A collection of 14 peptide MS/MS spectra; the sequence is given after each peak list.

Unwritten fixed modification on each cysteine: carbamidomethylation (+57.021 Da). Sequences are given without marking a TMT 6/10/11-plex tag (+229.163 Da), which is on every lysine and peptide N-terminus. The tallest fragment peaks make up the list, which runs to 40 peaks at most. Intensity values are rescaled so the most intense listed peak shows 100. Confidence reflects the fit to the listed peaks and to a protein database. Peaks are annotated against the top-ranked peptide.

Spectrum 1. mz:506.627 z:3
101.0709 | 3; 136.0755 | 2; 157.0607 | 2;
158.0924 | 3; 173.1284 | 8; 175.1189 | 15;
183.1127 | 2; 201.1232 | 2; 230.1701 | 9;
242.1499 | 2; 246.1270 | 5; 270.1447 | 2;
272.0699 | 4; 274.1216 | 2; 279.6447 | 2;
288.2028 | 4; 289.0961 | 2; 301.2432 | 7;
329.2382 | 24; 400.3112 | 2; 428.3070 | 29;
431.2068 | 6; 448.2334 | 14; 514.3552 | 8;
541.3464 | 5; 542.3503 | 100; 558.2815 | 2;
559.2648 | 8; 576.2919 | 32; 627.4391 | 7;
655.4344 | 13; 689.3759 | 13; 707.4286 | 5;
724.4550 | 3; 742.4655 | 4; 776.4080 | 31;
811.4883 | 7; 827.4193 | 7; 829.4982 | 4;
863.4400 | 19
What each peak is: 101.0709 -> Q immonium | 158.0924 -> y(1)-NH3 | 173.1284 -> internal IS-CO | 175.1189 -> y(1) | 183.1127 -> internal IS-H2O | 201.1232 -> internal IS | 230.1701 -> whole tag | 242.1499 -> internal LQ | 246.1270 -> internal CL-CO | 274.1216 -> internal CL | 288.2028 -> y(2) | 289.0961 -> internal QC | 301.2432 -> a(1) | 329.2382 -> b(1) | 400.3112 -> a(2) | 428.3070 -> b(2) | 431.2068 -> y(3)-NH3 | 448.2334 -> y(3) | 514.3552 -> a(3) | 542.3503 -> b(3) | 558.2815 -> y(4)-H2O | 559.2648 -> y(4)-NH3 | 576.2919 -> y(4) | 627.4391 -> a(4) | 655.4344 -> b(4) | 689.3759 -> y(5) | 724.4550 -> b(5)-H2O | 742.4655 -> b(5) | 776.4080 -> y(6) | 811.4883 -> b(6)-H2O | 829.4982 -> b(6) | 863.4400 -> y(7)
Proposed peptides:
* VVNISSLQCLR (0.99)
PTMs: only the fixed ones
From protein: Carbonyl reductase [NADPH] 3 (CBR3, O75828)
Position in protein: 135-145
Species: Homo sapiens

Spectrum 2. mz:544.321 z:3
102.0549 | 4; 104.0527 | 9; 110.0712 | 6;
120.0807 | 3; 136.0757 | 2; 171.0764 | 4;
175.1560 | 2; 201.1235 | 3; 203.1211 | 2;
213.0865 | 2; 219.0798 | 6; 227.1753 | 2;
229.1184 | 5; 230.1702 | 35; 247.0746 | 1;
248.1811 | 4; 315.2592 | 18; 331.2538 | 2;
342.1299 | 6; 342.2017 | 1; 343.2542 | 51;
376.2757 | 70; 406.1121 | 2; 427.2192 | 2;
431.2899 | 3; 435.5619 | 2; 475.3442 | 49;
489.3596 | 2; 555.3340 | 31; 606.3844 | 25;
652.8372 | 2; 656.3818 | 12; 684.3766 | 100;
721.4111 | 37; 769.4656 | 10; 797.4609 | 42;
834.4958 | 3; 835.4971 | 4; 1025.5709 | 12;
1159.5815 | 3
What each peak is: 102.0549 -> E immonium | 104.0527 -> M immonium | 201.1235 -> internal ID-CO | 213.0865 -> internal PD | 219.0798 -> internal DM-CO | 227.1753 -> internal II | 229.1184 -> internal ID | 230.1702 -> whole tag | 247.0746 -> internal DM | 315.2592 -> a(1) | 342.1299 -> internal PDE | 342.2017 -> internal IID | 343.2542 -> b(1) | 376.2757 -> y(1) | 475.3442 -> y(2) | 555.3340 -> b(3) | 606.3844 -> y(3) | 656.3818 -> a(4) | 684.3766 -> b(4) | 721.4111 -> y(4) | 769.4656 -> a(5) | 797.4609 -> b(5) | 834.4958 -> y(5) | 1025.5709 -> b(7)
Proposed peptides:
* IPDEIIDMVK (0.99)
PTMs: only the fixed ones
From protein: U6 snRNA-associated Sm-like protein LSm4 (LSM4, Q9Y4Z0)
Position in protein: 71-80
Species: Homo sapiens

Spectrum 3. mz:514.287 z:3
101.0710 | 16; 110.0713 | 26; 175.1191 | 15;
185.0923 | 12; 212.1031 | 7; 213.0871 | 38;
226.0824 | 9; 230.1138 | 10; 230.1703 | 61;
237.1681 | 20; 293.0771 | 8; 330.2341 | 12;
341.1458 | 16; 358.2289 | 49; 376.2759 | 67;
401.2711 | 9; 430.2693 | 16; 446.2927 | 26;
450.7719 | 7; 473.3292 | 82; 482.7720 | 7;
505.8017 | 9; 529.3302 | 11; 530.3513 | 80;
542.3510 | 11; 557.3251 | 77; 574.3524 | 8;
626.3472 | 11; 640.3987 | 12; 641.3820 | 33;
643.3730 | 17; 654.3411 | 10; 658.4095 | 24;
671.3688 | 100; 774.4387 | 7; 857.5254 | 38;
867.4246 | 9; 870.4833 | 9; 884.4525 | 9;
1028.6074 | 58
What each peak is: 101.0710 -> Q immonium | 185.0923 -> internal PD-CO | 212.1031 -> internal NP | 213.0871 -> internal PD | 230.1703 -> whole tag | 237.1681 -> y(2)^2+ | 330.2341 -> a(1) | 341.1458 -> internal PDQ | 358.2289 -> b(1) | 376.2759 -> y(1) | 401.2711 -> a(2) | 473.3292 -> y(2) | 529.3302 -> a(3) | 530.3513 -> y(3) | 557.3251 -> b(3) | 640.3987 -> y(4)-H2O | 641.3820 -> y(4)-NH3 | 643.3730 -> a(4) | 654.3411 -> b(4)-NH3 | 658.4095 -> y(4) | 671.3688 -> b(4) | 870.4833 -> y(6)
Proposed peptides:
* QAQNPDQGPK (0.99)
PTMs: only the fixed ones
From protein: Adaptin ear-binding coat-associated protein 2 (NECAP2, Q9NVZ3)
Position in protein: 138-147
Species: Homo sapiens

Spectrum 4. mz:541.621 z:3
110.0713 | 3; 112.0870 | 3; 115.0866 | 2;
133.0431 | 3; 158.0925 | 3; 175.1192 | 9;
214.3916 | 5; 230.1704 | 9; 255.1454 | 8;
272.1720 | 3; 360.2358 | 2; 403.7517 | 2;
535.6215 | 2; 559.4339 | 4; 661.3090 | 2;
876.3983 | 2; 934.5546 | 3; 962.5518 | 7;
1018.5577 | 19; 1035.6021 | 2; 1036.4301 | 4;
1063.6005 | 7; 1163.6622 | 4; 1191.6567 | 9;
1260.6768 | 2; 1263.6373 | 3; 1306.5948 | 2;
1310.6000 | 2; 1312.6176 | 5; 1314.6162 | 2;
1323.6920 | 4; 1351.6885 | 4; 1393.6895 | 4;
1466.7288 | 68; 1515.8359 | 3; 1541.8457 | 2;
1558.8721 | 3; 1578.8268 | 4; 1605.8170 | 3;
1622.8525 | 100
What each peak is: 112.0870 -> R-NH3 immonium | 133.0431 -> C(cam) immonium | 158.0925 -> y(1)-NH3 | 175.1192 -> y(1) | 230.1704 -> whole tag | 255.1454 -> y(2)-NH3 | 272.1720 -> y(2) | 535.6215 -> precursor-H2O^3+ | 559.4339 -> a(1) | 661.3090 -> y(5) | 876.3983 -> y(7) | 934.5546 -> a(4) | 962.5518 -> b(4) | 1035.6021 -> a(5) | 1036.4301 -> y(8) | 1063.6005 -> b(5) | 1163.6622 -> a(6) | 1191.6567 -> b(6) | 1323.6920 -> a(7) | 1351.6885 -> b(7) | 1622.8525 -> precursor
Proposed peptides:
* KCSQTQCPR (0.99)
PTMs: only the fixed ones
From protein: Protein PML (PML, P29590)
Position in protein: 478-486
Species: Homo sapiens

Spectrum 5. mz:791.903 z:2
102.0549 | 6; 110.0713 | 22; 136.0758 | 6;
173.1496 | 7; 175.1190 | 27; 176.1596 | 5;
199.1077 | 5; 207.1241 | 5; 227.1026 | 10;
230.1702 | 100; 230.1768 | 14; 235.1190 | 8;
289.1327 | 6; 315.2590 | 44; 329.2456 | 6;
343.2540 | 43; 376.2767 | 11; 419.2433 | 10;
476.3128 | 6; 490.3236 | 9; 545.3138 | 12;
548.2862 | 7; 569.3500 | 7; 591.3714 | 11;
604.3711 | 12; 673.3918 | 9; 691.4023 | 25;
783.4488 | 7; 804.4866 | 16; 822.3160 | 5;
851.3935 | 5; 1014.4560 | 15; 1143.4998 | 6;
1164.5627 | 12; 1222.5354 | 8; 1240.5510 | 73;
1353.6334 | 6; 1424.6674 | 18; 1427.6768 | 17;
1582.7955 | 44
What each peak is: 102.0549 -> E immonium | 136.0758 -> Y immonium | 175.1190 -> y(1) | 199.1077 -> internal PE-CO | 227.1026 -> internal PE | 230.1702 -> whole tag | 289.1327 -> y(2)-NH3 | 315.2590 -> a(1) | 343.2540 -> b(1) | 419.2433 -> y(3) | 548.2862 -> y(4) | 569.3500 -> b(3) | 851.3935 -> y(7) | 1014.4560 -> y(8) | 1143.4998 -> y(9) | 1164.5627 -> b(8) | 1222.5354 -> y(10)-H2O | 1240.5510 -> y(10) | 1582.7955 -> precursor
Proposed peptides:
* LPEYSSEEIMR (0.99)
PTMs: only the fixed ones
From protein: E3 ubiquitin-protein ligase HECTD1 (HECTD1, Q9ULT8)
Position in protein: 2585-2595
Species: Homo sapiens

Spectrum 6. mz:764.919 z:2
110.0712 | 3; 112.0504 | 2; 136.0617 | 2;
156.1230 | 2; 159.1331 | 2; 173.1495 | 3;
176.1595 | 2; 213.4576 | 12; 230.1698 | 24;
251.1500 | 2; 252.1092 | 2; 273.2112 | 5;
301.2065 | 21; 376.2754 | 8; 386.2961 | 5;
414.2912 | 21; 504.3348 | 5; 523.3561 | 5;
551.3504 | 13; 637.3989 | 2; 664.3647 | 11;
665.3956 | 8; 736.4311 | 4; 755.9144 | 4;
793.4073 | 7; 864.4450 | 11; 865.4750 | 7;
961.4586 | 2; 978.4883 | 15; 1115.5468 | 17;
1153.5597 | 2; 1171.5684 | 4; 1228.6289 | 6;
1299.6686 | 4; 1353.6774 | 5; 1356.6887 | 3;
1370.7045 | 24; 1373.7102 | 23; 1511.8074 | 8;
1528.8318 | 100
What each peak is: 110.0712 -> H immonium | 230.1698 -> whole tag | 251.1500 -> internal LH | 252.1092 -> internal HN | 273.2112 -> a(1) | 301.2065 -> b(1) | 376.2754 -> y(1) | 386.2961 -> a(2) | 414.2912 -> b(2) | 504.3348 -> y(2) | 523.3561 -> a(3) | 551.3504 -> b(3) | 637.3989 -> a(4) | 664.3647 -> y(3) | 665.3956 -> b(4) | 736.4311 -> b(5) | 755.9144 -> precursor-H2O^2+ | 793.4073 -> y(4) | 864.4450 -> y(5) | 865.4750 -> b(6) | 961.4586 -> y(6)-NH3 | 978.4883 -> y(6) | 1115.5468 -> y(7) | 1153.5597 -> b(8) | 1228.6289 -> y(8) | 1528.8318 -> precursor
Proposed peptides:
* ALHNAECQK (0.99)
PTMs: only the fixed ones
From protein: Pleiotrophin (PTN, P21246)
Position in protein: 125-133
Species: Homo sapiens

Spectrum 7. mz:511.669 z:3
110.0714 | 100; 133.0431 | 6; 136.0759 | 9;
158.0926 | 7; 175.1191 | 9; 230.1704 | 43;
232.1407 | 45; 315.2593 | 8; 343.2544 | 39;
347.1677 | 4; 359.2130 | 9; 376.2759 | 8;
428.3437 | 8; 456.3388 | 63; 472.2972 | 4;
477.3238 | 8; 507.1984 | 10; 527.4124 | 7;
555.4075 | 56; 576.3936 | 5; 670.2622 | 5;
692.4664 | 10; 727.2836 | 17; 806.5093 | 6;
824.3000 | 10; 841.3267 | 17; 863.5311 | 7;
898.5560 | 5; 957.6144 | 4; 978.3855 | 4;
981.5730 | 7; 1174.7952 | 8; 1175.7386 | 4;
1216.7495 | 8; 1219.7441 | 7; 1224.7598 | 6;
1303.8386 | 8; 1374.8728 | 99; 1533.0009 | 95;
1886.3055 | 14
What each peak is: 230.1704 -> whole tag | 359.2130 -> b(1) | 376.2759 -> y(1) | 472.2972 -> b(2) | 477.3238 -> y(2) | 576.3936 -> y(3) | 957.6144 -> b(4) | 1174.7952 -> y(6) | 1533.0009 -> precursor
Proposed peptides:
* EIQKVTK (0.90)
PTMs: only the fixed ones
From protein: Cytoplasmic dynein 1 heavy chain 1 (DYNC1H1, Q14204)
Position in protein: 255-261
Species: Homo sapiens

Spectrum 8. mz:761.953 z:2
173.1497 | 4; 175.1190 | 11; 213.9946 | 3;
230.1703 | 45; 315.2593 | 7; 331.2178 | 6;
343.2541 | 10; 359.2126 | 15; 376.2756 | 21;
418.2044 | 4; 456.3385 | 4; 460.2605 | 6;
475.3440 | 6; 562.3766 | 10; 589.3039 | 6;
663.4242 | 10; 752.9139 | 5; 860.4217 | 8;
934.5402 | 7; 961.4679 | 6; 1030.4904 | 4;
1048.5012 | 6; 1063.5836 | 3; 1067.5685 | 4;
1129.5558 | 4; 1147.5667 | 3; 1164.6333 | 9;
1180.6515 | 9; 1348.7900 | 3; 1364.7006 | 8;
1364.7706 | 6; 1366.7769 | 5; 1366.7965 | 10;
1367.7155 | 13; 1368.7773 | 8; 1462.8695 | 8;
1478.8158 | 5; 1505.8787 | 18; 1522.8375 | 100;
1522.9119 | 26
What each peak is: 175.1190 -> y(1) | 230.1703 -> whole tag | 315.2593 -> a(1) | 343.2541 -> b(1) | 418.2044 -> y(3) | 456.3385 -> b(2) | 1067.5685 -> y(6) | 1180.6515 -> y(7) | 1348.7900 -> b(7)
Proposed peptides:
* IIYKENER (0.90)
PTMs: only the fixed ones
From protein: Complement factor H (CFH, P08603)
Position in protein: 225-232
Species: Homo sapiens

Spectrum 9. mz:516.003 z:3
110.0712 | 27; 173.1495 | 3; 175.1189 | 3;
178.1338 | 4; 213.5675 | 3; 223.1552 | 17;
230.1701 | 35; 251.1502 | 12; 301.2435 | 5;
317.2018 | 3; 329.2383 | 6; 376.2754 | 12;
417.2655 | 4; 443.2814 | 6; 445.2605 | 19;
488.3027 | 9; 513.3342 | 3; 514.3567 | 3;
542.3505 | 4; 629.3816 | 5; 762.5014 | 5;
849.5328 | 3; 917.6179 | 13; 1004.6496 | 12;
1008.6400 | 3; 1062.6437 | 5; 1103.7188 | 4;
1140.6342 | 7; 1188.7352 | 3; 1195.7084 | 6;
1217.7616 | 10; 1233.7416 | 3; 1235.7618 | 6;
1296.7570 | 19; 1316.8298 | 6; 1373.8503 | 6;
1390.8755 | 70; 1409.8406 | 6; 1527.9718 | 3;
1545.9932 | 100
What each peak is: 230.1701 -> whole tag | 301.2435 -> a(1) | 329.2383 -> b(1) | 376.2754 -> y(1) | 443.2814 -> b(2) | 514.3567 -> a(3) | 542.3505 -> b(3) | 629.3816 -> b(4) | 917.6179 -> y(4) | 1004.6496 -> y(5) | 1103.7188 -> y(6) | 1217.7616 -> y(7) | 1545.9932 -> precursor
Proposed peptides:
* VNVSPSKK (0.99)
PTMs: only the fixed ones
From protein: HLA class II histocompatibility antigen, DP beta 1 chain (HLA-DPB1, P04440)
Position in protein: 126-133
Species: Homo sapiens

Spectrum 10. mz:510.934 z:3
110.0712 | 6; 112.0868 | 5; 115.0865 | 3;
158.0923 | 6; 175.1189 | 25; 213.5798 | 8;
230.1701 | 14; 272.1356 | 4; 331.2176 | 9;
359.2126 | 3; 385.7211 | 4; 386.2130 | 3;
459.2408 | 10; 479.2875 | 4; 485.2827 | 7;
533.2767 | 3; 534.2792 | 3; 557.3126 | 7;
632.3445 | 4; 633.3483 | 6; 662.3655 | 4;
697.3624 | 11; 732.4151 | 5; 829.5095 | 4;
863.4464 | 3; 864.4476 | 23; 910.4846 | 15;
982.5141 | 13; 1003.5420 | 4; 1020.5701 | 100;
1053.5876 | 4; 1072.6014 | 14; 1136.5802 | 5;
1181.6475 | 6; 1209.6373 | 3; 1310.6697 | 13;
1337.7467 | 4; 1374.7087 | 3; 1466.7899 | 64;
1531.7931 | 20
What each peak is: 112.0868 -> R-NH3 immonium | 158.0923 -> y(1)-NH3 | 175.1189 -> y(1) | 230.1701 -> whole tag | 331.2176 -> b(1) | 385.7211 -> b(5)^2+ | 386.2130 -> y(3)-CH4SO | 485.2827 -> y(4)-CH4SO | 557.3126 -> b(3) | 697.3624 -> y(6)-CH4SO | 910.4846 -> y(8)-CH4SO | 982.5141 -> b(7) | 1136.5802 -> y(10)-CH4SO | 1181.6475 -> a(9) | 1209.6373 -> b(9)
Proposed peptides:
* TPEGRPDVQM[Oxidation]R (0.99)
PTMs: oxidation on M10
From protein: Polypeptide N-acetylgalactosaminyltransferase 4 (GALNT4, Q8N4A0)
Position in protein: 553-563
Species: Homo sapiens

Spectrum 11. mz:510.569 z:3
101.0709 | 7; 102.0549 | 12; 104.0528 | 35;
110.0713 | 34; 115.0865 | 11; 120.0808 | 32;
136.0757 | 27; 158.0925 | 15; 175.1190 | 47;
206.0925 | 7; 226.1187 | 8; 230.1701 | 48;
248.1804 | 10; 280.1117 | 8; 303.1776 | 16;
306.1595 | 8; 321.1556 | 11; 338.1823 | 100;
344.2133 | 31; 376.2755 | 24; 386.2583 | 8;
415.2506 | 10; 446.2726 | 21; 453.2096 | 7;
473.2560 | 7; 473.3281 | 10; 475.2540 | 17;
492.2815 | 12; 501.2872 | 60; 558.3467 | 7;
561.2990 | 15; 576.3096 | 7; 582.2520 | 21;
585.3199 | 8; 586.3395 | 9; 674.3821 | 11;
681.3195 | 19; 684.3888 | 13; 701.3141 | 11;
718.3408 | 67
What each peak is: 101.0709 -> Q immonium | 102.0549 -> E immonium | 104.0528 -> M immonium | 136.0757 -> Y immonium | 158.0925 -> y(1)-NH3 | 175.1190 -> y(1) | 230.1701 -> whole tag | 321.1556 -> y(2)-NH3 | 338.1823 -> y(2) | 344.2133 -> b(1) | 453.2096 -> y(3) | 475.2540 -> b(2) | 582.2520 -> y(4) | 681.3195 -> y(5) | 701.3141 -> b(4)-NH3 | 718.3408 -> b(4)
Proposed peptides:
* NMQDMVEDYR (0.99)
PTMs: only the fixed ones
From protein: Keratin, type II cytoskeletal 1 (KRT1, P04264)
Position in protein: 258-267
Species: Homo sapiens

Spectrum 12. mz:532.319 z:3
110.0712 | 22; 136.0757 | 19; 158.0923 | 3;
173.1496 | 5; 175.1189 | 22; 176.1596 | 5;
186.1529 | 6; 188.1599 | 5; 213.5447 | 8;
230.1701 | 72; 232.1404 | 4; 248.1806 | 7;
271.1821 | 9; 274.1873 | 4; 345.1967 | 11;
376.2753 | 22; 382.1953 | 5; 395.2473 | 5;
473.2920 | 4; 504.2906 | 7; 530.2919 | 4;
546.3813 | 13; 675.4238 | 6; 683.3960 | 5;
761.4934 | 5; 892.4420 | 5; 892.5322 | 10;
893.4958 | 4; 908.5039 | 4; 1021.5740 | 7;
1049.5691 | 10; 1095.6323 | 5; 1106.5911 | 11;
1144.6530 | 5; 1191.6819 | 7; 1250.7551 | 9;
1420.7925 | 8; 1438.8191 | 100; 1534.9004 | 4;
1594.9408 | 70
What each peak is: 230.1701 -> whole tag | 345.1967 -> b(1) | 376.2753 -> y(1) | 395.2473 -> b(3)^2+ | 546.3813 -> y(3) | 675.4238 -> y(4) | 761.4934 -> a(3) | 893.4958 -> y(6) | 1021.5740 -> a(5) | 1049.5691 -> b(5) | 1106.5911 -> b(6) | 1250.7551 -> y(7) | 1594.9408 -> precursor
Proposed peptides:
* DKSMEGLK (0.99)
PTMs: only the fixed ones
From protein: Proteasome assembly chaperone 3 (PSMG3, Q9BT73)
Position in protein: 103-110
Species: Homo sapiens

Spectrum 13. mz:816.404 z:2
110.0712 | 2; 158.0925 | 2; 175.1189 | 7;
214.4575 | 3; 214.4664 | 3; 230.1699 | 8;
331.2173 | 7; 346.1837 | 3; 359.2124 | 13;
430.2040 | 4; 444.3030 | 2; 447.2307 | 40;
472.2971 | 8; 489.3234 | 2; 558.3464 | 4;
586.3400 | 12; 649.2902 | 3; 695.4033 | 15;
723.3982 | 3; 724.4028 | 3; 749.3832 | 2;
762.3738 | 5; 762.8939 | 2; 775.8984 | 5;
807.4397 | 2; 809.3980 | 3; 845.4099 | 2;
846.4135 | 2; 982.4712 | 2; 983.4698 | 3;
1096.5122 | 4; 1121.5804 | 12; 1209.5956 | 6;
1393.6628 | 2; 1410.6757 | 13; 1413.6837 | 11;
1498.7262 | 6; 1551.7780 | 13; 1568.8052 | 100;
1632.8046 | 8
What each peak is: 110.0712 -> H immonium | 158.0925 -> y(1)-NH3 | 175.1189 -> y(1) | 230.1699 -> whole tag | 331.2173 -> a(1) | 346.1837 -> y(3) | 359.2124 -> b(1) | 430.2040 -> y(4)-NH3 | 444.3030 -> a(2) | 447.2307 -> y(4) | 472.2971 -> b(2) | 558.3464 -> a(3) | 586.3400 -> b(3) | 649.2902 -> y(6) | 695.4033 -> a(4) | 723.3982 -> b(4) | 762.3738 -> y(7) | 845.4099 -> y(8)-CH4SO | 846.4135 -> y(8)-CH4SO iso1 | 982.4712 -> y(9)-CH4SO | 1096.5122 -> y(10)-CH4SO | 1121.5804 -> b(8)-CH4SO | 1209.5956 -> y(11)-CH4SO
Proposed peptides:
* ELNHM[Oxidation]LSDTGNR (0.99)
PTMs: oxidation on M5
From protein: Protein S100-A16 (S100A16, Q96FQ6)
Position in protein: 45-56
Species: Homo sapiens

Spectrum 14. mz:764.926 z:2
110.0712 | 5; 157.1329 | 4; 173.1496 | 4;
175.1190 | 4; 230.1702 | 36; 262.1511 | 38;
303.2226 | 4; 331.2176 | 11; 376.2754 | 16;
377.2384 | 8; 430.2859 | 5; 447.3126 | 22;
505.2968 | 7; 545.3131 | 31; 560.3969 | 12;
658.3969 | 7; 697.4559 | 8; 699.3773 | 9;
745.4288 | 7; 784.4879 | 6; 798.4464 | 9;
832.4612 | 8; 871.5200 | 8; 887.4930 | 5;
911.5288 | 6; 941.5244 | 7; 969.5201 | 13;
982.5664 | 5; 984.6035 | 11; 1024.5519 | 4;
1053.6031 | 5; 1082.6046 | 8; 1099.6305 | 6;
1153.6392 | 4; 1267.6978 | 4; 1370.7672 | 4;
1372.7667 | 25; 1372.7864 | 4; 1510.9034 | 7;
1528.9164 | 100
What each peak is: 110.0712 -> H immonium | 175.1190 -> y(1) | 230.1702 -> whole tag | 262.1511 -> y(2) | 377.2384 -> b(1) | 505.2968 -> b(2) | 699.3773 -> b(4) | 798.4464 -> b(5) | 887.4930 -> y(9) | 911.5288 -> b(6) | 982.5664 -> b(7) | 1024.5519 -> y(10) | 1053.6031 -> b(8) | 1267.6978 -> b(10)
Proposed peptides:
* FQHGVIAAVDSR (0.99)
PTMs: only the fixed ones
From protein: Proteasome subunit beta type-8 (PSMB8, P28062)
Position in protein: 80-91
Species: Homo sapiens

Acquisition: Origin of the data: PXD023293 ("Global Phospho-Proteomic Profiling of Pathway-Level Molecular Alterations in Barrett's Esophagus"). Species sampled: Homo sapiens. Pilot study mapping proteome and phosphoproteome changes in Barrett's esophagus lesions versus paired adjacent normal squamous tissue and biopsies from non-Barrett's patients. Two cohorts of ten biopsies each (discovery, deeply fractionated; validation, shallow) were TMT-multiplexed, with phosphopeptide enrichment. Peptides were generated by digestion with trypsin. The mass spectrometer used for acquisition was Q Exactive HF-X. Processing: isotope clusters collapsed and converted to charge 1; other peaks left as measured.